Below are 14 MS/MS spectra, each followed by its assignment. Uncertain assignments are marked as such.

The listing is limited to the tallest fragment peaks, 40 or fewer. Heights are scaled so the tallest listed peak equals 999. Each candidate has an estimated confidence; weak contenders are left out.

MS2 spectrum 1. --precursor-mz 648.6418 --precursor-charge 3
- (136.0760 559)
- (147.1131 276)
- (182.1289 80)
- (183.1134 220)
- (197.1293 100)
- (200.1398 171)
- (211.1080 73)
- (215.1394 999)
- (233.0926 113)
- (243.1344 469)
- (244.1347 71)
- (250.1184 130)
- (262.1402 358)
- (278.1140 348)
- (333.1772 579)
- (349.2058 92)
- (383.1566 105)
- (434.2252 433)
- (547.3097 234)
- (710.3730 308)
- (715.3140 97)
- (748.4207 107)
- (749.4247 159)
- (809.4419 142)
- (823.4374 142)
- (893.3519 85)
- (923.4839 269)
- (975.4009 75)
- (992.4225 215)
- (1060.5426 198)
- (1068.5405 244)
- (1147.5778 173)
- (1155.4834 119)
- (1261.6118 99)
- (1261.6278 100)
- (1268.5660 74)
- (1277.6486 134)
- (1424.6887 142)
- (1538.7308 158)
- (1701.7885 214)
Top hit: unassigned
Observed mass: 1942.904 Da

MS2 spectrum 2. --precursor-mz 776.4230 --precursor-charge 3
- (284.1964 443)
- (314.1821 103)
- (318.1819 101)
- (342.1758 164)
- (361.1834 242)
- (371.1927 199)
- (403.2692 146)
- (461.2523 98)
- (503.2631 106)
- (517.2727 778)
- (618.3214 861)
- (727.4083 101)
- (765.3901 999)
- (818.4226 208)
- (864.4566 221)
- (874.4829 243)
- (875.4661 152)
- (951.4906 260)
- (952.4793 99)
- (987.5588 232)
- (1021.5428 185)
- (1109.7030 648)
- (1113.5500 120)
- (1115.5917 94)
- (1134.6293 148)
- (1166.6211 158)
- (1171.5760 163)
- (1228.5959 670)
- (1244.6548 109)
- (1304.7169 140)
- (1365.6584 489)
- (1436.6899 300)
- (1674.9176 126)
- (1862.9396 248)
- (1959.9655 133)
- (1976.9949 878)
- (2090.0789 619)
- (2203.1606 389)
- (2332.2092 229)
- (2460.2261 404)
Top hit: [-17.0265]-QGPQKISGYKQAALSLAEIWR (60%)
Observed mass: 2326.247 Da
Fragment annotation:
- (284.1964 443) none
- (314.1821 103) none
- (318.1819 101) b6(2+)
- (342.1758 164) none
- (361.1834 242) none
- (371.1927 199) none
- (403.2692 146) none
- (461.2523 98) none
- (503.2631 106) none
- (517.2727 778) none
- (618.3214 861) b6-NH3
- (727.4083 101) none
- (765.3901 999) none
- (818.4226 208) none
- (864.4566 221) none
- (874.4829 243) y7
- (875.4661 152) none
- (951.4906 260) none
- (952.4793 99) none
- (987.5588 232) y8
- (1021.5428 185) none
- (1109.7030 648) none
- (1113.5500 120) none
- (1115.5917 94) none
- (1134.6293 148) none
- (1166.6211 158) none
- (1171.5760 163) none
- (1228.5959 670) none
- (1244.6548 109) none
- (1304.7169 140) none
- (1365.6584 489) none
- (1436.6899 300) none
- (1674.9176 126) y15-H2O
- (1862.9396 248) none
- (1959.9655 133) none
- (1976.9949 878) none
- (2090.0789 619) none
- (2203.1606 389) none
- (2332.2092 229) none
- (2460.2261 404) none

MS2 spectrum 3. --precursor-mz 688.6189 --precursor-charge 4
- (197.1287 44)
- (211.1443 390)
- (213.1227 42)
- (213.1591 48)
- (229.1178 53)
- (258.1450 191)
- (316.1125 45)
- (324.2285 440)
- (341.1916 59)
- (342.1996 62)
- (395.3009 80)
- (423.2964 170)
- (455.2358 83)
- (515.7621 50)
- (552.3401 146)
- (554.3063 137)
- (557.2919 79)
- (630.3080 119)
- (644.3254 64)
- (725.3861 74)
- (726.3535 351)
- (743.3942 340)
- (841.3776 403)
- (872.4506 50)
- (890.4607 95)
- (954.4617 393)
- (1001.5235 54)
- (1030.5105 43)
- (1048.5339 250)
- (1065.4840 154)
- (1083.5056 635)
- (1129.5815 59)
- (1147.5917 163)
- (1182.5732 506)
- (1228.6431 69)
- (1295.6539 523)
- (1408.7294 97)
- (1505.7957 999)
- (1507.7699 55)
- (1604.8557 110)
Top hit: unassigned
Observed mass: 2750.446 Da

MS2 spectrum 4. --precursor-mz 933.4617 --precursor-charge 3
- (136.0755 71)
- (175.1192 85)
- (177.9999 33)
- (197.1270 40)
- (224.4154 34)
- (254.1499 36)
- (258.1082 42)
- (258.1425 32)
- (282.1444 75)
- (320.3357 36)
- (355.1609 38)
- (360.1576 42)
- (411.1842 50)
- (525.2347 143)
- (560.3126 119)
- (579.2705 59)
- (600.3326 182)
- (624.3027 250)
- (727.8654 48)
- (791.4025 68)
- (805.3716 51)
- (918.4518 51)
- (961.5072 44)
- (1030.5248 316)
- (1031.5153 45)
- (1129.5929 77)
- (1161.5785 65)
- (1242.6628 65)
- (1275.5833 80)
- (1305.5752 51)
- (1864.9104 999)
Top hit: unassigned
Observed mass: 2797.363 Da

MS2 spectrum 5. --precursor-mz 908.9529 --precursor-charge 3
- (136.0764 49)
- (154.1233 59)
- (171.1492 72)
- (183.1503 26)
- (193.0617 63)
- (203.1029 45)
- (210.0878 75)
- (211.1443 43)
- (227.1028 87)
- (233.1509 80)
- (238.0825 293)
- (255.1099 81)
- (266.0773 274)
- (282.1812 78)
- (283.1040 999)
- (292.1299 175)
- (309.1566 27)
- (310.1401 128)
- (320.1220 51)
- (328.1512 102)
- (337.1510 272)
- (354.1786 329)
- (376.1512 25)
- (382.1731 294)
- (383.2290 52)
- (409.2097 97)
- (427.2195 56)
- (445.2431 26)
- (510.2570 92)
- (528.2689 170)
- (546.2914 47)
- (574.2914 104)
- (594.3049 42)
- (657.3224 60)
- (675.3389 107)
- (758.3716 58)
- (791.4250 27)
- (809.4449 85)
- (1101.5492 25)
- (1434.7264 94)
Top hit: no peptide assigned
Observed mass: 2723.837 Da

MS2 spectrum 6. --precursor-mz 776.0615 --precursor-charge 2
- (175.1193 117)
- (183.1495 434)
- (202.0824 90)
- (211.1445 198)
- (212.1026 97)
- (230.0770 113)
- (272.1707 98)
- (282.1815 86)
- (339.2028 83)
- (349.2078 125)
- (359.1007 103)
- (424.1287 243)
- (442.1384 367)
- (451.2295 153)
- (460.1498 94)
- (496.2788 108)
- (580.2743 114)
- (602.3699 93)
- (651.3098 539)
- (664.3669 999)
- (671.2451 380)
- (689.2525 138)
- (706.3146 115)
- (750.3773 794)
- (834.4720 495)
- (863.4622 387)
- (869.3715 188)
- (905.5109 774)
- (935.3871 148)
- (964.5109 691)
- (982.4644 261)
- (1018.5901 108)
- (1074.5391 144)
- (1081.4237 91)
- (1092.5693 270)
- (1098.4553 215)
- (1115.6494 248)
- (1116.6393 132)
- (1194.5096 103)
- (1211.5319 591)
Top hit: no confident match
Observed mass: 1550.108 Da

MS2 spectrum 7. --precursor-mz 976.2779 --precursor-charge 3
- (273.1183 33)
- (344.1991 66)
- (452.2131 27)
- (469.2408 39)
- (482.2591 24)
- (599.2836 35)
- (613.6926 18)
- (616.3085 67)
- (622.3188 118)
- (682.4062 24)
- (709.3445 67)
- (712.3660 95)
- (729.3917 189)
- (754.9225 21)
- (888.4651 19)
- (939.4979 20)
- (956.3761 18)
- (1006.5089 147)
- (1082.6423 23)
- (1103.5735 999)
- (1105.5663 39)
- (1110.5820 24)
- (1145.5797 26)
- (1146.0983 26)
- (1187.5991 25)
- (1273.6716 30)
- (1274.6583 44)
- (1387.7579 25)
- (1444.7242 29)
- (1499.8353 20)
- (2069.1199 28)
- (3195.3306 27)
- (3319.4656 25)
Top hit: no peptide assigned
Observed mass: 2925.812 Da

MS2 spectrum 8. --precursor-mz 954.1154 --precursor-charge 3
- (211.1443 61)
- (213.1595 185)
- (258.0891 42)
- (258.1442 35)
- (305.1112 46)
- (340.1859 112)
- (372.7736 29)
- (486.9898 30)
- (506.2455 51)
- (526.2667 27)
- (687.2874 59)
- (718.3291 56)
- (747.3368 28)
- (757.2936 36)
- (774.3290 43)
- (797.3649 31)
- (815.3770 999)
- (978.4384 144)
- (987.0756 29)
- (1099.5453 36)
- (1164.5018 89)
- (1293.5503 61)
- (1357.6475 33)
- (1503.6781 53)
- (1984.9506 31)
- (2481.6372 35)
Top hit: unidentified
Observed mass: 2859.324 Da

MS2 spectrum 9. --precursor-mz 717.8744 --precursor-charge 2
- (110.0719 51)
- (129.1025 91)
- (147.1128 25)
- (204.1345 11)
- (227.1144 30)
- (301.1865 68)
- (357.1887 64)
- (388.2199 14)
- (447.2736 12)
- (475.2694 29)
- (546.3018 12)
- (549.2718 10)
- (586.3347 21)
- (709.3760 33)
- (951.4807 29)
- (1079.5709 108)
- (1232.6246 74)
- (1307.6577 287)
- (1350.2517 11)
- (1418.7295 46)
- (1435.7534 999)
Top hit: none found
Observed mass: 1433.734 Da

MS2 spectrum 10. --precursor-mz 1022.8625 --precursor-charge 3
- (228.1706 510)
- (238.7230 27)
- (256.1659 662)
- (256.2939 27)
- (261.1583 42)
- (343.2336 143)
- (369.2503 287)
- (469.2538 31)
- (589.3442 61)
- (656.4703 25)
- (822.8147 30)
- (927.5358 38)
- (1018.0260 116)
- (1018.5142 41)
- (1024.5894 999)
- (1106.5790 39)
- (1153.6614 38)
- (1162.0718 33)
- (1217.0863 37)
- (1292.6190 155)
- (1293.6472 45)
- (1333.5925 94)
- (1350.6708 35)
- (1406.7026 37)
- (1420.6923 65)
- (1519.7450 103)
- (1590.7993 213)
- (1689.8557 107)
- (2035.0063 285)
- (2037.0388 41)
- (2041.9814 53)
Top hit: no peptide assigned
Observed mass: 3065.566 Da

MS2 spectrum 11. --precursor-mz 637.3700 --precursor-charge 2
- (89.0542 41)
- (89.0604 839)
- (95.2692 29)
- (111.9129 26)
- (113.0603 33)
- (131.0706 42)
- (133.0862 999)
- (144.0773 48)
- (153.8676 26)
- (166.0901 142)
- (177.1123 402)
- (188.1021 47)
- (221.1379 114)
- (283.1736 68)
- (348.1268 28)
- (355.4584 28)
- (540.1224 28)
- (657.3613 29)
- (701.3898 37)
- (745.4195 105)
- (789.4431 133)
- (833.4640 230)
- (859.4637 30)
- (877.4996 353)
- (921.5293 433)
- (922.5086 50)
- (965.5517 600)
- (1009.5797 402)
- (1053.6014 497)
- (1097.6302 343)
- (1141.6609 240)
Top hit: unassigned
Observed mass: 1272.725 Da

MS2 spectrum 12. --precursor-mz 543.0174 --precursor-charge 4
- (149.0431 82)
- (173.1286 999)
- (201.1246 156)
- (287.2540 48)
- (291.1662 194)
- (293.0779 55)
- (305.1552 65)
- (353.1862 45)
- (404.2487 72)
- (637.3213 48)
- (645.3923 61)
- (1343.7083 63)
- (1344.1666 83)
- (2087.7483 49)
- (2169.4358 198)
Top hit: TVISGWDESFNSITGLNGSGK (60%)
Observed mass: 2168.040 Da
Fragment annotation:
- (149.0431 82) none
- (173.1286 999) a2
- (201.1246 156) b2
- (287.2540 48) none
- (291.1662 194) y3
- (293.0779 55) none
- (305.1552 65) none
- (353.1862 45) none
- (404.2487 72) none
- (637.3213 48) none
- (645.3923 61) none
- (1343.7083 63) none
- (1344.1666 83) none
- (2087.7483 49) none
- (2169.4358 198) none

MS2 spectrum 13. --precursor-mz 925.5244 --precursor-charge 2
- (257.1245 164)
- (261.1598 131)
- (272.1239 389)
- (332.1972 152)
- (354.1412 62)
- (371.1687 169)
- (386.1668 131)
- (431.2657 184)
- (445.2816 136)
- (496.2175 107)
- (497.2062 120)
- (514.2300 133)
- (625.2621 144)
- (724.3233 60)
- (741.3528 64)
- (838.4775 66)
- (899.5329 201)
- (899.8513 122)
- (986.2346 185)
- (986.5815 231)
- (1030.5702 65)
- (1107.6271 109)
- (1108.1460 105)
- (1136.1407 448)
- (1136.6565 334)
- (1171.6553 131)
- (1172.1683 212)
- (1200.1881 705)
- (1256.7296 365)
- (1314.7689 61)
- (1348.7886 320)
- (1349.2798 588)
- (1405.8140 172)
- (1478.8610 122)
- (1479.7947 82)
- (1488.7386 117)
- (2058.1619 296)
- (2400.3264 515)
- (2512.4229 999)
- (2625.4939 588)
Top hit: not identified
Observed mass: 1849.034 Da

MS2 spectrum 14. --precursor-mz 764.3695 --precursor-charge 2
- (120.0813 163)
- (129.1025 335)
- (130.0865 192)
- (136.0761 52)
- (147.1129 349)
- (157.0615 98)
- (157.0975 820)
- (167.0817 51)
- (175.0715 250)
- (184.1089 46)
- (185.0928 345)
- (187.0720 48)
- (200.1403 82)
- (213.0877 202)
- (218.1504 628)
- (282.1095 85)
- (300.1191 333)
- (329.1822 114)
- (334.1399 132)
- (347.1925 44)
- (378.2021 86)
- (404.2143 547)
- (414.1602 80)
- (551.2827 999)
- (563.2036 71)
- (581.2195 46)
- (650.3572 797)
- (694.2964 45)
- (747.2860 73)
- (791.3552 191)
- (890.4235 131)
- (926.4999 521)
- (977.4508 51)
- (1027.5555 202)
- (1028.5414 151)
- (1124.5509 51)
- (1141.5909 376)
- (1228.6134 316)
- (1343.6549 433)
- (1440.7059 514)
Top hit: none found
Observed mass: 1526.724 Da

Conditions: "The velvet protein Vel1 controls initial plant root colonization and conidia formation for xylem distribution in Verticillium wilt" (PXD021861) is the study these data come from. Sampled organism(s): Verticillium dahliae JR2. Proteins were digested with trypsin. The peptides were measured on Q Exactive HF. Fragment peaks have been charge-reduced to 1+ wherever their charge could be determined.